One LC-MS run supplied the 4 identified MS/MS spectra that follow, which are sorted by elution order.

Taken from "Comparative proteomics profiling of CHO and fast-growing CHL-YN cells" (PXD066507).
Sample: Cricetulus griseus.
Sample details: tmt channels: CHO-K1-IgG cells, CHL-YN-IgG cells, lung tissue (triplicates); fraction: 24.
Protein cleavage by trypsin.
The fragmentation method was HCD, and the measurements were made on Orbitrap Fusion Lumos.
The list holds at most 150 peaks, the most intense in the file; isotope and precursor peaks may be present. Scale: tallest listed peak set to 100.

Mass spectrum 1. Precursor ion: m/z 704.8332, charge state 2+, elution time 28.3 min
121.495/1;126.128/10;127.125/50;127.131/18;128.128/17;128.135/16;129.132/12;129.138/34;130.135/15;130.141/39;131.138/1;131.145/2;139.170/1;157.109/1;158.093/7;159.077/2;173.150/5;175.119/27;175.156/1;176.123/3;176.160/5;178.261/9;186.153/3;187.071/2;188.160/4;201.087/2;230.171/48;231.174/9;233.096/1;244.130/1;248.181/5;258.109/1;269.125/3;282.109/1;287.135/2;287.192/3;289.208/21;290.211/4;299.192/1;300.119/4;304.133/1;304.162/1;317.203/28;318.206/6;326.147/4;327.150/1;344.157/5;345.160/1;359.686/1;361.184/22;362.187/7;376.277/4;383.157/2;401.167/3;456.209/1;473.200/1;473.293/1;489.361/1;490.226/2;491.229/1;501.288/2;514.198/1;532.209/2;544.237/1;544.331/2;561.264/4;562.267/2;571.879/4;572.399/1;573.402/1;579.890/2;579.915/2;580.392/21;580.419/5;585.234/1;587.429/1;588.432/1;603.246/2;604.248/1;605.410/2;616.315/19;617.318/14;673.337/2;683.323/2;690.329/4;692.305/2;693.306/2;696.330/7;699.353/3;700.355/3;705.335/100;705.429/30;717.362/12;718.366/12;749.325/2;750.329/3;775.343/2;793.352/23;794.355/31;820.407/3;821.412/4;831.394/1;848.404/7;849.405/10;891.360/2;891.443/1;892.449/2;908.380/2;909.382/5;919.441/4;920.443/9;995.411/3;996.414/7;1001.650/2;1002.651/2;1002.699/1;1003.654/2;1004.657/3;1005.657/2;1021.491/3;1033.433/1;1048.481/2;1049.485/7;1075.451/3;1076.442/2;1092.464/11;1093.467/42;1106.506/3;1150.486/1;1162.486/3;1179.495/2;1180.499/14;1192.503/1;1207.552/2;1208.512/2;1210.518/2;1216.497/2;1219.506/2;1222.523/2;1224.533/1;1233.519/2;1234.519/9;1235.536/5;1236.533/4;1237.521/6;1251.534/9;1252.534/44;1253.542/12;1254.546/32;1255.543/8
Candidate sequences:
  (+229.16)-SPSDTMAEGER [secure]
Precursor error: +1.1 ppm | Explained intensity: 48% | Bond coverage: 10 of 10
Labelled peaks: 127.125 is reporter ion | 230.171 is whole tag | 130.141 is reporter ion | 129.138 is reporter ion | 317.203 is b(1) | 175.119 is y(1) | 793.352 is y(7) | 361.184 is y(3) | 289.208 is a(1) | 616.315 is b(4) | 127.131 is reporter ion | 128.128 is reporter ion | 128.135 is reporter ion | 130.135 is reporter ion | 617.318 is b(4)+i | 717.362 is b(5) | 129.132 is reporter ion | 1092.464 is y(10) | 126.128 is reporter ion | 231.174 is whole tag+i | 848.404 is b(6) | 362.187 is y(3)+i | 158.093 is y(1)-NH3 | 318.206 is b(1)+i | 344.157 is y(3)-NH3 | 919.441 is b(7) | 290.211 is a(1)+i | 561.264 is y(5) | 300.119 is PSD internal | 401.167 is PSDT internal | 176.123 is y(1)+i | 995.411 is y(9) | 820.407 is a(6) | 699.353 is b(5)-H2O | 131.145 is reporter ion | 1048.481 is b(8) | 692.305 is y(6) | 891.360 is y(8)-NH3 | 562.267 is y(5)+i | 501.288 is b(3) | 908.380 is y(8) | 603.246 is PSDTMA internal | 490.226 is y(4) | 532.209 is PSDTM internal | 287.135 is y(2)-NH3 | 775.343 is y(7)-H2O | 131.138 is reporter ion | 345.160 is y(3)-NH3+i | 473.200 is y(4)-NH3 | 544.237 is y(5)-NH3 | 891.443 is a(7) | 304.162 is y(2) | 304.133 is TMA internal | 157.109 is y(1)-H2O | 604.248 is PSDTMA internal+i | 258.109 is AEG internal | 473.293 is a(3) | 282.109 is PSD-H2O internal | 491.229 is y(4)+i

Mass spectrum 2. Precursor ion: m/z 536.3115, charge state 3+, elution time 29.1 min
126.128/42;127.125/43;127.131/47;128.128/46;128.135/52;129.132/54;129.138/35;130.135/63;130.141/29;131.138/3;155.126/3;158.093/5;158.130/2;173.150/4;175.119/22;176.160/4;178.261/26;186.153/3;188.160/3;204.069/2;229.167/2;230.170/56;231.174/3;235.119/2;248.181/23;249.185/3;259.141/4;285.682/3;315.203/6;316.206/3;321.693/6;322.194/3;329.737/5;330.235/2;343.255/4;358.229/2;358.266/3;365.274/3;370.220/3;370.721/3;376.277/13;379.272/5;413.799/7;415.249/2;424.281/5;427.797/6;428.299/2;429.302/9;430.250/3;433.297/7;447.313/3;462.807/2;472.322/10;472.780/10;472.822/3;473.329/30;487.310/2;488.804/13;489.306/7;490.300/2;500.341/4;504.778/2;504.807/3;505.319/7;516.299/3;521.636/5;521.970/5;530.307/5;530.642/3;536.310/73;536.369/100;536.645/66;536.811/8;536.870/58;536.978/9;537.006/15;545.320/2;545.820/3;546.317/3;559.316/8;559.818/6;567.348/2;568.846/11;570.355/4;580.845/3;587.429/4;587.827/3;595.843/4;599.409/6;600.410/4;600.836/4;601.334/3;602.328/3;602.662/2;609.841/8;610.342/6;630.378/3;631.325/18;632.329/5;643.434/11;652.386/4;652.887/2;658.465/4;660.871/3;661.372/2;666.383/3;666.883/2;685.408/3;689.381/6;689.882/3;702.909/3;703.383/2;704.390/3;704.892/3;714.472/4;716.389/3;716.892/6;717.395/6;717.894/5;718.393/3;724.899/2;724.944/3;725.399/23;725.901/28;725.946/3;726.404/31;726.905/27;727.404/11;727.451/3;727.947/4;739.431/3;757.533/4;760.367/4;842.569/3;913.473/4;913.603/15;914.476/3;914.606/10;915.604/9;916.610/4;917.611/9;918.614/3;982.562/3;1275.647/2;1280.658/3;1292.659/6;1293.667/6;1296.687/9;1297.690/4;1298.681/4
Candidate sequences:
  (+229.16)-GAGTDEK(+229.16)TLTR [secure]
Precursor error: +2.2 ppm | Explained intensity: 49% | Bond coverage: 10 of 10
Labelled peaks: 536.310 is p^3 | 536.645 is p^3+i | 130.135 is reporter ion | 230.170 is whole tag | 129.132 is reporter ion | 128.135 is reporter ion | 127.131 is reporter ion | 128.128 is reporter ion | 127.125 is reporter ion | 126.128 is reporter ion | 129.138 is reporter ion | 130.141 is reporter ion | 175.119 is y(1) | 631.325 is b(5) | 488.804 is y(6)^2 | 536.978 is p^3+2i | 559.316 is b(7)^2 | 609.841 is b(8)^2 | 489.306 is y(6)^2+i | 559.818 is b(7)^2+i | 610.342 is b(8)^2+i | 424.281 is y(5)^2 | 158.093 is y(1)-NH3 | 632.329 is b(5)+i | 530.307 is p-H2O^3 | 600.836 is b(8)-H2O^2 | 259.141 is y(2)-NH3 | 760.367 is b(6) | 666.383 is b(9)^2 | 530.642 is p-H2O^3+i | 231.174 is whole tag+i | 546.317 is y(7)^2 | 660.871 is y(10)^2 | 516.299 is b(4) | 601.334 is b(8)-H2O^2+i | 131.138 is reporter ion | 415.249 is b(3) | 358.229 is b(2) | 666.883 is b(9)^2+i | 661.372 is y(10)^2+i | 330.235 is a(2) | 490.300 is y(4)

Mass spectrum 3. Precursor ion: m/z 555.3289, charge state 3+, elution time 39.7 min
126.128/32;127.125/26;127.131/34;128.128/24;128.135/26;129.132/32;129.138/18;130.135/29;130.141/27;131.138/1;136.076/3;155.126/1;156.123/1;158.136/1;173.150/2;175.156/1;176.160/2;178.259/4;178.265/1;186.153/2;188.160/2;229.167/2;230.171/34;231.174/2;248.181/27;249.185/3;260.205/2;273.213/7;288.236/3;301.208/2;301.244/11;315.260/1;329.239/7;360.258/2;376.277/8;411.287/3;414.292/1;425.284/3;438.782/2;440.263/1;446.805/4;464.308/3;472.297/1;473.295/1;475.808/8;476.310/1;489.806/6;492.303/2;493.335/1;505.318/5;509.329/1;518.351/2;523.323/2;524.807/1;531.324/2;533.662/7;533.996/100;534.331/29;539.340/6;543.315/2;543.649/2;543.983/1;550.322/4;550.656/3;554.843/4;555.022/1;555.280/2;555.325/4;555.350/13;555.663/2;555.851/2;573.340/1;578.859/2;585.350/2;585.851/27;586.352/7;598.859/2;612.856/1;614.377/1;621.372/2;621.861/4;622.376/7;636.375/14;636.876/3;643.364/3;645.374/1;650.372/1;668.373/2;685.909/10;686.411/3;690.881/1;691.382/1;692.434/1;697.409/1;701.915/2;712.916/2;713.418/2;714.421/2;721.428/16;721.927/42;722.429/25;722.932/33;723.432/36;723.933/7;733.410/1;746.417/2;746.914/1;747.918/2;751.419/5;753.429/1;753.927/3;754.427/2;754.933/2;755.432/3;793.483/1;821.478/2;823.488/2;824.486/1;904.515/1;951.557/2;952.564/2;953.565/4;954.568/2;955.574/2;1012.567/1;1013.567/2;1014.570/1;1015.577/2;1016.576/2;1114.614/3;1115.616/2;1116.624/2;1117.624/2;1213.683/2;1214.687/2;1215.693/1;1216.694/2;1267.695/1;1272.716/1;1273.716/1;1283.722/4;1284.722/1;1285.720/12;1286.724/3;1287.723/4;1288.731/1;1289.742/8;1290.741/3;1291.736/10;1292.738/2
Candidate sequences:
  (+229.16)-VYK(+229.16)EM(+15.99)YK(+229.16) [probable]
Precursor error: +1.5 ppm | Explained intensity: 50% | Bond coverage: 6 of 6
Labelled peaks: 533.996 is p-CH4SO^3 | 230.171 is whole tag | 127.131 is reporter ion | 126.128 is reporter ion | 129.132 is reporter ion | 534.331 is p-CH4SO^3+i | 130.135 is reporter ion | 130.141 is reporter ion | 127.125 is reporter ion | 128.135 is reporter ion | 128.128 is reporter ion | 129.138 is reporter ion | 636.375 is y(6)-CH4SO^2 | 301.244 is a(1) | 376.277 is y(1) | 329.239 is b(1) | 622.376 is y(3)-CH4SO | 539.340 is y(2) | 489.806 is b(4)^2 | 751.419 is y(4)-CH4SO | 555.325 is p^3 | 636.876 is y(6)-CH4SO^2+i | 136.076 is imm Y | 425.284 is b(3)^2 | 464.308 is a(2) | 492.303 is b(2) | 555.663 is p^3+i | 668.373 is y(6)^2 | 231.174 is whole tag+i | 131.138 is reporter ion

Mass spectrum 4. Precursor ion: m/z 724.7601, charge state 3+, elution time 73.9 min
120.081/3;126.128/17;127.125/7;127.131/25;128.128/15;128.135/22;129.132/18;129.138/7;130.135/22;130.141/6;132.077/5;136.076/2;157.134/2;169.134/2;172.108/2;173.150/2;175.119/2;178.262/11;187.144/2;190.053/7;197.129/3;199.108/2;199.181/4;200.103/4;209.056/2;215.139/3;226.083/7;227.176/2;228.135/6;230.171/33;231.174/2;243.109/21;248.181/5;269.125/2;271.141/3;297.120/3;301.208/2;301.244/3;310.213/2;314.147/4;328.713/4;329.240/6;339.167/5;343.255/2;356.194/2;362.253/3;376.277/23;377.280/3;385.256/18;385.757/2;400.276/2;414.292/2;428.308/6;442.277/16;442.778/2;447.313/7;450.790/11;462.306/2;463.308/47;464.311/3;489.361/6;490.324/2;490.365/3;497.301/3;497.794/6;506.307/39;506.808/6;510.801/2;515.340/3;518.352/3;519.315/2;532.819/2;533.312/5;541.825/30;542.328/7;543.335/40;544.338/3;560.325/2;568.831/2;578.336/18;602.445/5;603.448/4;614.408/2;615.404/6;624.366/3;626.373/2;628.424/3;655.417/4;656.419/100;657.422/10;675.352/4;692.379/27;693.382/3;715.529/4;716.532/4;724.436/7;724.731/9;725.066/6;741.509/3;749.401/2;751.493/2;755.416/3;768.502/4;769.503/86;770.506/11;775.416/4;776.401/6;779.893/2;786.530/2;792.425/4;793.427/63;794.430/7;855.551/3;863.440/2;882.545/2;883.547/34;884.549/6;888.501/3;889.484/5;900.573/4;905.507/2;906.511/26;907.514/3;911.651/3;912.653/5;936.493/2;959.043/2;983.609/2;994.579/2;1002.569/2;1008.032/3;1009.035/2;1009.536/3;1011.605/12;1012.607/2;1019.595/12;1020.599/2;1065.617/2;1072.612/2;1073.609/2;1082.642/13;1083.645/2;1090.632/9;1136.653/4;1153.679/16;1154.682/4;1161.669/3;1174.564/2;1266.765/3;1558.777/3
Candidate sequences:
  (+229.16)-VVDLLNQAALITNDSK(+229.16) [secure]
Precursor error: +0.8 ppm | Explained intensity: 71% | Bond coverage: 15 of 15
Labelled peaks: 656.419 is b(4) | 769.503 is b(5) | 793.427 is y(5) | 463.308 is y(2) | 543.335 is b(3) | 883.547 is b(6) | 230.171 is whole tag | 692.379 is y(4) | 906.511 is y(6) | 127.131 is reporter ion | 376.277 is y(1) | 128.135 is reporter ion | 130.135 is reporter ion | 243.109 is NQ internal | 578.336 is y(3) | 129.132 is reporter ion | 126.128 is reporter ion | 1153.679 is b(9) | 128.128 is reporter ion | 1082.642 is b(8) | 1011.605 is b(7) | 1019.595 is y(7) | 770.506 is b(5)+i | 657.422 is b(4)+i | 1090.632 is y(8) | 127.125 is reporter ion | 794.430 is y(5)+i | 129.138 is reporter ion | 329.240 is b(1) | 776.401 is y(5)-NH3 | 228.135 is LN internal | 130.141 is reporter ion | 428.308 is b(2) | 884.549 is b(6)+i | 889.484 is y(6)-NH3 | 314.147 is NQA internal | 775.416 is y(5)-H2O | 675.352 is y(4)-NH3 | 200.103 is QA internal | 1136.653 is b(9)-NH3 | 199.181 is LL-CO internal | 1154.682 is b(9)+i | 741.509 is a(5) | 1161.669 is y(9) | 301.244 is a(1) | 377.280 is y(1)+i | 544.338 is b(3)+i | 215.139 is IT internal | 907.514 is y(6)+i | 197.129 is IT-H2O internal | 464.311 is y(2)+i | 855.551 is a(6) | 693.382 is y(4)+i | 1266.765 is b(10) | 515.340 is a(3) | 888.501 is y(6)-H2O | 628.424 is a(4) | 271.141 is QAA internal | 1065.617 is b(8)-NH3 | 1012.607 is b(7)+i | 751.493 is b(5)-H2O | 356.194 is LNQ internal | 1072.612 is y(8)-H2O | 560.325 is y(3)-H2O | 187.144 is IT-CO internal | 994.579 is b(7)-NH3 | 231.174 is whole tag+i | 1020.599 is y(7)+i | 227.176 is LL internal | 1073.609 is y(8)-H2O+i | 1002.569 is y(7)-NH3 | 983.609 is a(7) | 172.108 is QA-CO internal | 1083.645 is b(8)+i